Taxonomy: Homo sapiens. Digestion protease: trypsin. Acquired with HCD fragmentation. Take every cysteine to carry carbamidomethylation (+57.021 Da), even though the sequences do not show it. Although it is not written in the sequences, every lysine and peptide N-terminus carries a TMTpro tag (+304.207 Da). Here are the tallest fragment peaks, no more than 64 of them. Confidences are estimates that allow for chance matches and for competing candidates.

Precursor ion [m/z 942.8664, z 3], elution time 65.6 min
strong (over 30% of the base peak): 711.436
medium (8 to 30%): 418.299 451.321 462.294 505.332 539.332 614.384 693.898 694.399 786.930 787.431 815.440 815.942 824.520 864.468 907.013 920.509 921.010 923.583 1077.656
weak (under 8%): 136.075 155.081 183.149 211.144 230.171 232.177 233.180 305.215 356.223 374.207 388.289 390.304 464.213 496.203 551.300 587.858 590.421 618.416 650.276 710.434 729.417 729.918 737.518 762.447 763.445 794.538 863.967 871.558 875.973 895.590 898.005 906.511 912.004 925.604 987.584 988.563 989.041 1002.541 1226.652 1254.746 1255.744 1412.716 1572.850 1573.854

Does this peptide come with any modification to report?
Modifications to report: none.

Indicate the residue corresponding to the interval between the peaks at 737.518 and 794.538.
Between the peaks lies a gap of 57.020, matching glycine (G), for which the residue mass is 57.021.

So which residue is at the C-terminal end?
Lysine (K)

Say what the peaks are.
- y_1, 451.32
- y_2, 614.38
- y_3, 711.44
- y_3^2+, 356.22
- y_4, 824.52
- y_5, 987.58
- y_8, 1254.75
- b_1, 737.52
- b_2, 794.54
- b_3, 923.58
- b_3^2+, 462.29
- b_5, 1077.66
- b_5^2+, 539.33
- b_6^2+, 587.86
- b_8^2+, 693.90
- b_9^2+, 729.42
- b_10, 1572.85
- b_10^2+, 786.93
- b_11^2+, 815.44
- b_12^2+, 863.97
- b_13^2+, 920.51
- b_13-NH3^2+, 912.00
- a_3, 895.59
- internal PG, 155.08
- internal PL-CO, 183.15
- internal PL, 211.14
- internal PLY, 374.21
- internal PGPPD, 464.21
- internal PPDAD, 496.20
- imm. Y, 136.08
- tag ion, 305.22
- b_8^2+ 13C, 694.40
- b_9^2+ 13C, 729.92
- b_10^2+ 13C, 787.43
- b_11^2+ 13C, 815.94
- b_12^2+ 13C, 864.47
- b_13^2+ 13C, 921.01
- y_8 13C, 1255.74
- b_10 13C, 1573.85

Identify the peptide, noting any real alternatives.
KGEPGPPDADGPLYLPYK - confident, 99%

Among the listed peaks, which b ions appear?
b1, b2, b3, b5, b6, b8, b9, b10, b11, b12 and b13.

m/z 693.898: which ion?
m/z 693.898 is labelled b_8^2+, which refers to the first 8 residues (KGEPGPPD), charge 2+.

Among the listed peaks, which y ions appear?
y1, y2, y3, y4, y5 and y8.